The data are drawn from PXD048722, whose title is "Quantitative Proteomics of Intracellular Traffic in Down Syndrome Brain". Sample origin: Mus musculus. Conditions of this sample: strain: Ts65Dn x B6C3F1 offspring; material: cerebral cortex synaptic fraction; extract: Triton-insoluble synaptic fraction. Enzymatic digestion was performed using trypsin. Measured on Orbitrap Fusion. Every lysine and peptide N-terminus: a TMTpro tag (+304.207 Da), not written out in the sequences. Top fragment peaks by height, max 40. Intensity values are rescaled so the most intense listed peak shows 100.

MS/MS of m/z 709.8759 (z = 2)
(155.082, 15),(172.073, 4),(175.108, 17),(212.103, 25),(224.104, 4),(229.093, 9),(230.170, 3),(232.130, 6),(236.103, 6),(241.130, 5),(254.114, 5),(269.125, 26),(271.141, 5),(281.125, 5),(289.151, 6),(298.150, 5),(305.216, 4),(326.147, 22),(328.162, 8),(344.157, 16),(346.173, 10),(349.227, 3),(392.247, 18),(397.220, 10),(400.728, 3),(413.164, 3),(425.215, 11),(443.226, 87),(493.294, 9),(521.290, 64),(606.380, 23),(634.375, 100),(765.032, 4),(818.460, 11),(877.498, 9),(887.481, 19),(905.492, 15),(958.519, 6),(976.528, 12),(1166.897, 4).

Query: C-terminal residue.
Valine, written V.

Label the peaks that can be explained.
155.082 -> int(PG), 172.073 -> int(GGG), 175.108 -> y2, 212.103 -> int(PGG), 229.093 -> int(GGGG), 232.130 -> y3, 269.125 -> int(PGGG), 271.141 -> y4-H2O, 289.151 -> y4, 305.216 -> intact tag, 326.147 -> int(PGGGG), 346.173 -> y5, 392.247 -> b1, 443.226 -> y6, 493.294 -> a2, 521.290 -> b2, 606.380 -> a3, 634.375 -> b3, 818.460 -> b5, 877.498 -> a6, 887.481 -> b6-H2O, 905.492 -> b6, 958.519 -> b7-H2O, 976.528 -> b7

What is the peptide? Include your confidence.
SELPSSAPGGGGV - secure, 99%

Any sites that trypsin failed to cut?
No missed sites.

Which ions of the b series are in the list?
b1, b2, b3, b5, b6 and b7.

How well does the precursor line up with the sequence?
The deviation from the calculated m/z of 709.8760 is -0.1 ppm.